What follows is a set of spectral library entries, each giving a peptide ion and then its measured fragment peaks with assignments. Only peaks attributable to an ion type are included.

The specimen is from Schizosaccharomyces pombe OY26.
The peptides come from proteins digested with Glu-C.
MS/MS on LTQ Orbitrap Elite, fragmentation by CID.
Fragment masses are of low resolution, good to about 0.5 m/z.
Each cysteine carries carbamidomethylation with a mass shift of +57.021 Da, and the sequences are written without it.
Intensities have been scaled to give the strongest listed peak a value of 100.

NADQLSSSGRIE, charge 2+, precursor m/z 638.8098
[261.3,7](y2) [301.1,5](b3) [417.2,7](y3)
[429.4,10](b4) [474.3,22](y4) [475.3,6](y4 M+1)
[508.8,29](b10^2+) [525.2,11](b5-NH3) [542.3,32](b5)
[543.2,11](b5 M+1) [561.3,26](y5) [565.5,15](b11^2+)
[611.3,8](b6-H2O) [612.3,13](b6-NH3) [648.4,37](y6)
[649.3,12](y6 M+1) [699.3,9](b7-NH3) [716.3,6](b7)
[735.4,100](y7) [736.4,31](y7 M+1) [848.5,31](y8)
[849.4,12](y8 M+1) [976.5,14](y9) [1016.5,14](b10)
[1017.7,6](b10 M+1) [1091.6,13](y10)
Confidence: very strong